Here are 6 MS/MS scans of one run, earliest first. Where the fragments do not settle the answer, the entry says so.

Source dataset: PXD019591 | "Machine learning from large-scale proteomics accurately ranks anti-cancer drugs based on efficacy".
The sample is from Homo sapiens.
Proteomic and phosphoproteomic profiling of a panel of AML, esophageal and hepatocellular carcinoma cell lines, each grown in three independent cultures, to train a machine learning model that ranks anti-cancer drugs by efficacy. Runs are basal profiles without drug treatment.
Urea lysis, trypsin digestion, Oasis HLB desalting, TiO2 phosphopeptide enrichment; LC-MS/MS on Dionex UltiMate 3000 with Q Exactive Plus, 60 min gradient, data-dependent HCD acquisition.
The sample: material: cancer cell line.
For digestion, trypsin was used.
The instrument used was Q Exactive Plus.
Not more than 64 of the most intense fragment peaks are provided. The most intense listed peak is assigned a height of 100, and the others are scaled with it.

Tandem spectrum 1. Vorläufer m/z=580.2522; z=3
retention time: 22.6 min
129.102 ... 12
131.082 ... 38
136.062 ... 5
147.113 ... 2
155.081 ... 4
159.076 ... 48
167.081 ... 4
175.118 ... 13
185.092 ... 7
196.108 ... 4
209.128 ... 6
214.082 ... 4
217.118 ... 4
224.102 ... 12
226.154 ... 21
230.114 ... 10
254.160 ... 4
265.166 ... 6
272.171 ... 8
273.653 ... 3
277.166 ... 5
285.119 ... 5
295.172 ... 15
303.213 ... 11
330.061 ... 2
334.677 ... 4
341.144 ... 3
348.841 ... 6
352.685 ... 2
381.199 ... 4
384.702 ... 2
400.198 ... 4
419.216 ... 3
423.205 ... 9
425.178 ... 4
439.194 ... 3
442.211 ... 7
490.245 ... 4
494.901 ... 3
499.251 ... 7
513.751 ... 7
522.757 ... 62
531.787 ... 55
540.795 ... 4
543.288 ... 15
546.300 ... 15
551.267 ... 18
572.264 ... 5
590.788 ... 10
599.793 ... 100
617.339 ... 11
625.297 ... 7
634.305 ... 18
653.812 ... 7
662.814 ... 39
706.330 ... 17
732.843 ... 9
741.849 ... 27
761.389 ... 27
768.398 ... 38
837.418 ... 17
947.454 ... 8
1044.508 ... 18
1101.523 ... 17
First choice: SAASGS[Phospho]PGPGEGSAGGEKR
P(correct): 99%
Alternatives: none close
Assigned peaks:
129.102 ... 12 ?
131.082 ... 38 a2
136.062 ... 5 ?
147.113 ... 2 ?
155.081 ... 4 PG internal
159.076 ... 48 b2
167.081 ... 4 ?
175.118 ... 13 y1
185.092 ... 7 ?
196.108 ... 4 ?
209.128 ... 6 ?
214.082 ... 4 ?
217.118 ... 4 ?
224.102 ... 12 ?
226.154 ... 21 ?
230.114 ... 10 b3
254.160 ... 4 ?
265.166 ... 6 ?
272.171 ... 8 ?
273.653 ... 3 y5^2
277.166 ... 5 ?
285.119 ... 5 ?
295.172 ... 15 ?
303.213 ... 11 y2
330.061 ... 2 ?
334.677 ... 4 ?
341.144 ... 3 GPGE internal
348.841 ... 6 ?
352.685 ... 2 y7^2
381.199 ... 4 y8^2
384.702 ... 2 ?
400.198 ... 4 ?
419.216 ... 3 ?
423.205 ... 9 ?
425.178 ... 4 ?
439.194 ... 3 ?
442.211 ... 7 ?
490.245 ... 4 ?
494.901 ... 3 ?
499.251 ... 7 ?
513.751 ... 7 y11-H2O^2
522.757 ... 62 y11^2
531.787 ... 55 ?
540.795 ... 4 ?
543.288 ... 15 ?
546.300 ... 15 y5
551.267 ... 18 y12^2
572.264 ... 5 ?
590.788 ... 10 y13-H2O^2
599.793 ... 100 y13^2
617.339 ... 11 y6
625.297 ... 7 ?
634.305 ... 18 y14-H3PO4^2
653.812 ... 7 ?
662.814 ... 39 y15-H3PO4^2
706.330 ... 17 y16-H3PO4^2
732.843 ... 9 ?
741.849 ... 27 y17-H3PO4^2
761.389 ... 27 y8
768.398 ... 38 ?
837.418 ... 17 ?
947.454 ... 8 y10
1044.508 ... 18 y11
1101.523 ... 17 y12

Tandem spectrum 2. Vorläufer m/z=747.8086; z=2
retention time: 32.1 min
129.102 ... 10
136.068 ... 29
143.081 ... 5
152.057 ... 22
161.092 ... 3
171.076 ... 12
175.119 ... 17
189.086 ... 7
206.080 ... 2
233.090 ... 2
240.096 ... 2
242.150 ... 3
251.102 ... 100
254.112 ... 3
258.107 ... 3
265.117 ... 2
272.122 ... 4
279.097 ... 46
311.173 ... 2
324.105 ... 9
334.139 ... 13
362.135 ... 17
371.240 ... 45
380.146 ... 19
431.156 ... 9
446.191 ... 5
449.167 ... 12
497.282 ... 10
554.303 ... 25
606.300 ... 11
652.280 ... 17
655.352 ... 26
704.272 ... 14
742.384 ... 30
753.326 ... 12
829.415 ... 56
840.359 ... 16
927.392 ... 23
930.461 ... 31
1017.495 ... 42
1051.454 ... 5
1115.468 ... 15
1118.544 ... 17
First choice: DYTSTSSTGGS[Phospho]PVR
P(correct): 99%
Alternatives: none close
Assigned peaks:
129.102 ... 10 ?
136.068 ... 29 ?
143.081 ... 5 ?
152.057 ... 22 ?
161.092 ... 3 TS-CO internal
171.076 ... 12 TS-H2O internal
175.119 ... 17 y1
189.086 ... 7 TS internal
206.080 ... 2 ?
233.090 ... 2 ?
240.096 ... 2 ?
242.150 ... 3 ?
251.102 ... 100 a2
254.112 ... 3 ?
258.107 ... 3 ?
265.117 ... 2 YT internal
272.122 ... 4 ?
279.097 ... 46 b2
311.173 ... 2 ?
324.105 ... 9 ?
334.139 ... 13 ?
362.135 ... 17 b3-H2O
371.240 ... 45 y3
380.146 ... 19 b3
431.156 ... 9 ?
446.191 ... 5 ?
449.167 ... 12 b4-H2O
497.282 ... 10 y5-H3PO4
554.303 ... 25 y6-H3PO4
606.300 ... 11 ?
652.280 ... 17 y6
655.352 ... 26 y7-H3PO4
704.272 ... 14 ?
742.384 ... 30 y8-H3PO4
753.326 ... 12 y7
829.415 ... 56 y9-H3PO4
840.359 ... 16 y8
927.392 ... 23 y9
930.461 ... 31 y10-H3PO4
1017.495 ... 42 y11-H3PO4
1051.454 ... 5 ?
1115.468 ... 15 y11
1118.544 ... 17 y12-H3PO4

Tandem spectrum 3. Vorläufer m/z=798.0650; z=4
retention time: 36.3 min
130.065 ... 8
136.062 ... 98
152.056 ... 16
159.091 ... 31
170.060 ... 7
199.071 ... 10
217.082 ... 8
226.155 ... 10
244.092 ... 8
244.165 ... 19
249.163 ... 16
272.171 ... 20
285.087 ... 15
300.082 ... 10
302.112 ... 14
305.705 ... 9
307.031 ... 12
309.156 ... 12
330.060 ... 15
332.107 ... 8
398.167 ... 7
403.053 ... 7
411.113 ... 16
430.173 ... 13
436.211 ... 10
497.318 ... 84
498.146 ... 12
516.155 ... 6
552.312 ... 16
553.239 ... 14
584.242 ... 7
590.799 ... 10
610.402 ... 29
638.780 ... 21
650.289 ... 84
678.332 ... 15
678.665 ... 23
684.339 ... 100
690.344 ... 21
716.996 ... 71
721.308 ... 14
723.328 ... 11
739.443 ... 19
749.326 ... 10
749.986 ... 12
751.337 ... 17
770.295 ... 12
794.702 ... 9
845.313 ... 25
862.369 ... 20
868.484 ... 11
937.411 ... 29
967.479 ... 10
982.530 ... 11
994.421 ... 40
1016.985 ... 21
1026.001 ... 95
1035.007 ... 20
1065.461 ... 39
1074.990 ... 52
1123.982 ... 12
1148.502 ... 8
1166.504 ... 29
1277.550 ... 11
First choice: IS[Phospho]DSESEDPPRHQAS[Phospho]DS[Phospho]ENEELPKPR
P(correct): 45%
Alternatives: ISDS[Phospho]ESEDPPRHQAS[Phospho]DS[Phospho]ENEELPKPR, probability 25%; ISDSES[Phospho]EDPPRHQAS[Phospho]DS[Phospho]ENEELPKPR, probability 15%
Same sequence; the site is what is uncertain.
Assigned peaks (first sequence):
130.065 ... 8 ?
136.062 ... 98 ?
152.056 ... 16 ?
159.091 ... 31 ?
170.060 ... 7 ?
199.071 ... 10 ?
217.082 ... 8 ?
226.155 ... 10 ?
244.092 ... 8 ?
244.165 ... 19 ?
249.163 ... 16 y4^2
272.171 ... 20 y2
285.087 ... 15 ?
300.082 ... 10 ?
302.112 ... 14 ?
305.705 ... 9 y5^2
307.031 ... 12 ?
309.156 ... 12 ?
330.060 ... 15 ?
332.107 ... 8 DSE internal
398.167 ... 7 ?
403.053 ... 7 ?
411.113 ... 16 ?
430.173 ... 13 ?
436.211 ... 10 ?
497.318 ... 84 y4
498.146 ... 12 ?
516.155 ... 6 ?
552.312 ... 16 ?
553.239 ... 14 ?
584.242 ... 7 ?
590.799 ... 10 y10-H3PO4^2
610.402 ... 29 y5
638.780 ... 21 ?
650.289 ... 84 ?
678.332 ... 15 ?
678.665 ... 23 ?
684.339 ... 100 ?
690.344 ... 21 ?
716.996 ... 71 ?
721.308 ... 14 ?
723.328 ... 11 ?
739.443 ... 19 y6
749.326 ... 10 ?
749.986 ... 12 ?
751.337 ... 17 ?
770.295 ... 12 ?
794.702 ... 9 ?
845.313 ... 25 b8-H3PO4
862.369 ... 20 ?
868.484 ... 11 y7
937.411 ... 29 ?
967.479 ... 10 ?
982.530 ... 11 y8
994.421 ... 40 ?
1016.985 ... 21 ?
1026.001 ... 95 ?
1035.007 ... 20 ?
1065.461 ... 39 ?
1074.990 ... 52 y18-H3PO4^2
1123.982 ... 12 y18^2
1148.502 ... 8 ?
1166.504 ... 29 ?
1277.550 ... 11 ?

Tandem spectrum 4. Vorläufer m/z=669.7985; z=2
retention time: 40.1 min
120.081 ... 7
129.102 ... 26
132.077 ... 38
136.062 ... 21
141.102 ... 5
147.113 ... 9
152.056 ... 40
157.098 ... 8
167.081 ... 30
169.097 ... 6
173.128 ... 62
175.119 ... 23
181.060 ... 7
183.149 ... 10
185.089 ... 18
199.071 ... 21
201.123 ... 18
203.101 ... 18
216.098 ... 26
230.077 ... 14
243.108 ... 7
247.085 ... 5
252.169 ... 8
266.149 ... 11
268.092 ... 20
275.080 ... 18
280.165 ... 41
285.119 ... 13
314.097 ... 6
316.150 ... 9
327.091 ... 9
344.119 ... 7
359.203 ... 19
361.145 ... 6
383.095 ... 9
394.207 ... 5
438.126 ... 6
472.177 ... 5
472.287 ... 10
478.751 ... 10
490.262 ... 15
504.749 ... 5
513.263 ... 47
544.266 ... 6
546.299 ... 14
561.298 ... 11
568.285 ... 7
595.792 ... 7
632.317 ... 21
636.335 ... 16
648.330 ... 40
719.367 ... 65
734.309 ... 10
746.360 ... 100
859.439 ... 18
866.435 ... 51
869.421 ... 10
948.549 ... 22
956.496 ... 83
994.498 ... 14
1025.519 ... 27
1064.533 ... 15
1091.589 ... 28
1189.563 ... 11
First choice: SQS[Phospho]PINC[Carbamidomethyl]IRPS
P(correct): 99%
Alternatives: none close
Assigned peaks:
120.081 ... 7 ?
129.102 ... 26 ?
132.077 ... 38 ?
136.062 ... 21 ?
141.102 ... 5 ?
147.113 ... 9 ?
152.056 ... 40 ?
157.098 ... 8 ?
167.081 ... 30 ?
169.097 ... 6 ?
173.128 ... 62 ?
175.119 ... 23 ?
181.060 ... 7 ?
183.149 ... 10 ?
185.089 ... 18 y2-H2O
199.071 ... 21 b2-NH3
201.123 ... 18 ?
203.101 ... 18 y2
216.098 ... 26 b2
230.077 ... 14 ?
243.108 ... 7 ?
247.085 ... 5 ?
252.169 ... 8 ?
266.149 ... 11 ?
268.092 ... 20 ?
275.080 ... 18 ?
280.165 ... 41 ?
285.119 ... 13 b3-H3PO4
314.097 ... 6 ?
316.150 ... 9 ?
327.091 ... 9 ?
344.119 ... 7 ?
359.203 ... 19 y3
361.145 ... 6 ?
383.095 ... 9 b3
394.207 ... 5 ?
438.126 ... 6 ?
472.177 ... 5 ?
472.287 ... 10 y4
478.751 ... 10 y8^2
490.262 ... 15 ?
504.749 ... 5 ?
513.263 ... 47 y9-H3PO4^2
544.266 ... 6 NC[Carbamidomethyl]IR internal
546.299 ... 14 ?
561.298 ... 11 ?
568.285 ... 7 b10-H3PO4^2
595.792 ... 7 ?
632.317 ... 21 y5
636.335 ... 16 ?
648.330 ... 40 ?
719.367 ... 65 ?
734.309 ... 10 ?
746.360 ... 100 y6
859.439 ... 18 y7
866.435 ... 51 ?
869.421 ... 10 ?
948.549 ... 22 ?
956.496 ... 83 y8
994.498 ... 14 ?
1025.519 ... 27 y9-H3PO4
1064.533 ... 15 ?
1091.589 ... 28 ?
1189.563 ... 11 ?

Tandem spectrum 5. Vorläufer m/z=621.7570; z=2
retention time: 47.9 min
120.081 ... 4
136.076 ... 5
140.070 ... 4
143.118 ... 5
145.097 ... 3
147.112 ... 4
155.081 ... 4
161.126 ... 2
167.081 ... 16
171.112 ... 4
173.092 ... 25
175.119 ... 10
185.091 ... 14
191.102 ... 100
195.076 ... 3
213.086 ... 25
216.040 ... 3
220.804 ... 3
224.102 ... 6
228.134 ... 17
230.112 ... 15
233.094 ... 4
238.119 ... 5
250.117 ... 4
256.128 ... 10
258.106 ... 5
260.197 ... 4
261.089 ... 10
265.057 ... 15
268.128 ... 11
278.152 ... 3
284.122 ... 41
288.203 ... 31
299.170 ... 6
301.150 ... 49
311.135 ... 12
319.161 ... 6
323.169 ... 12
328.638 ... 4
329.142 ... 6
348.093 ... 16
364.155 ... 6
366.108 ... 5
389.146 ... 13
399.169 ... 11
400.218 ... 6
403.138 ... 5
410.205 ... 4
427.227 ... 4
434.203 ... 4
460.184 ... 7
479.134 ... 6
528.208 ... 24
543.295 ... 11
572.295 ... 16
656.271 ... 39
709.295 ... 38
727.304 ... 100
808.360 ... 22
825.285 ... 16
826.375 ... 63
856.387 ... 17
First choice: S[Phospho]PTMEQAVQTA
P(correct): 98%
Alternatives: none close
Assigned peaks:
120.081 ... 4 ?
136.076 ... 5 ?
140.070 ... 4 ?
143.118 ... 5 AV-CO internal
145.097 ... 3 ?
147.112 ... 4 ?
155.081 ... 4 ?
161.126 ... 2 ?
167.081 ... 16 b2-H3PO4
171.112 ... 4 AV internal
173.092 ... 25 y2-H2O
175.119 ... 10 ?
185.091 ... 14 ?
191.102 ... 100 y2
195.076 ... 3 ?
213.086 ... 25 ?
216.040 ... 3 ?
220.804 ... 3 ?
224.102 ... 6 ?
228.134 ... 17 VQ internal
230.112 ... 15 QT internal
233.094 ... 4 TM internal
238.119 ... 5 ?
250.117 ... 4 ?
256.128 ... 10 ?
258.106 ... 5 EQ internal
260.197 ... 4 ?
261.089 ... 10 ME internal
265.057 ... 15 b2
268.128 ... 11 b3-H3PO4
278.152 ... 3 ?
284.122 ... 41 ?
288.203 ... 31 ?
299.170 ... 6 QAV internal
301.150 ... 49 y3-H2O
311.135 ... 12 EQA-H2O internal
319.161 ... 6 y3
323.169 ... 12 ?
328.638 ... 4 ?
329.142 ... 6 EQA internal
348.093 ... 16 b3-H2O
364.155 ... 6 ?
366.108 ... 5 b3
389.146 ... 13 MEQ internal
399.169 ... 11 b4-H3PO4
400.218 ... 6 y4-H2O
403.138 ... 5 ?
410.205 ... 4 ?
427.227 ... 4 QAVQ internal
434.203 ... 4 ?
460.184 ... 7 MEQA internal
479.134 ... 6 b4-H2O
528.208 ... 24 b5-H3PO4
543.295 ... 11 ?
572.295 ... 16 ?
656.271 ... 39 b6-H3PO4
709.295 ... 38 ?
727.304 ... 100 b7-H3PO4
808.360 ... 22 ?
825.285 ... 16 b7
826.375 ... 63 b8-H3PO4
856.387 ... 17 ?

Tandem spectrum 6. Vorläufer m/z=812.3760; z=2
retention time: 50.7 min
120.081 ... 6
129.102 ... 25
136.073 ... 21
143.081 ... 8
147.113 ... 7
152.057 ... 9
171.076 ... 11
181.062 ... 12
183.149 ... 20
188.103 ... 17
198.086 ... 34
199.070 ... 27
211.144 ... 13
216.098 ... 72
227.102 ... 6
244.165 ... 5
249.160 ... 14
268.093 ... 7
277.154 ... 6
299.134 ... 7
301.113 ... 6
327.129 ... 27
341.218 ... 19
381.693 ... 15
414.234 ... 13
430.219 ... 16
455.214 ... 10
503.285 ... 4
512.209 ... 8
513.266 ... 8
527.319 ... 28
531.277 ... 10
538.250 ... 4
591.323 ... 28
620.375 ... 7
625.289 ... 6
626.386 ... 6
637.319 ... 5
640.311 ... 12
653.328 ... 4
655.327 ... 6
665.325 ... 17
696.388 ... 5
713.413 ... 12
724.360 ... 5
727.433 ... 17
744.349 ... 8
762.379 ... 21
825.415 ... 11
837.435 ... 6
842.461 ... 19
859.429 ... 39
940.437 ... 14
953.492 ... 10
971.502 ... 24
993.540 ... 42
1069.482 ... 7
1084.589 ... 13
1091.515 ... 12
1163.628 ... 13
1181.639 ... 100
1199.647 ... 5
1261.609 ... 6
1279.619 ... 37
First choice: NTEPLEDTVLSPT[Phospho]K
P(correct): 55%
Alternatives: NTEPLEDTVLS[Phospho]PTK, probability 40%
Same sequence; the site is what is uncertain.
Assigned peaks (first sequence):
120.081 ... 6 ?
129.102 ... 25 y1-H2O
136.073 ... 21 ?
143.081 ... 8 ?
147.113 ... 7 y1
152.057 ... 9 ?
171.076 ... 11 ?
181.062 ... 12 ?
183.149 ... 20 PL-CO internal
188.103 ... 17 a2
198.086 ... 34 b2-H2O
199.070 ... 27 b2-NH3
211.144 ... 13 PL internal
216.098 ... 72 b2
227.102 ... 6 EP internal
244.165 ... 5 ?
249.160 ... 14 ?
268.093 ... 7 ?
277.154 ... 6 ?
299.134 ... 7 ?
301.113 ... 6 ?
327.129 ... 27 b3-H2O
341.218 ... 19 ?
381.693 ... 15 ?
414.234 ... 13 y4-H3PO4
430.219 ... 16 ?
455.214 ... 10 PLED internal
503.285 ... 4 ?
512.209 ... 8 y4
513.266 ... 8 ?
527.319 ... 28 y5-H3PO4
531.277 ... 10 ?
538.250 ... 4 b5-NH3
591.323 ... 28 y11-H3PO4^2
620.375 ... 7 ?
625.289 ... 6 y5
626.386 ... 6 y6-H3PO4
637.319 ... 5 ?
640.311 ... 12 y11^2
653.328 ... 4 ?
655.327 ... 6 PLEDTV internal
665.325 ... 17 ?
696.388 ... 5 ?
713.413 ... 12 ?
724.360 ... 5 y6
727.433 ... 17 y7-H3PO4
744.349 ... 8 ?
762.379 ... 21 ?
825.415 ... 11 y7
837.435 ... 6 ?
842.461 ... 19 y8-H3PO4
859.429 ... 39 ?
940.437 ... 14 y8
953.492 ... 10 ?
971.502 ... 24 y9-H3PO4
993.540 ... 42 ?
1069.482 ... 7 y9
1084.589 ... 13 y10-H3PO4
1091.515 ... 12 ?
1163.628 ... 13 ?
1181.639 ... 100 y11-H3PO4
1199.647 ... 5 ?
1261.609 ... 6 y11-H2O
1279.619 ... 37 y11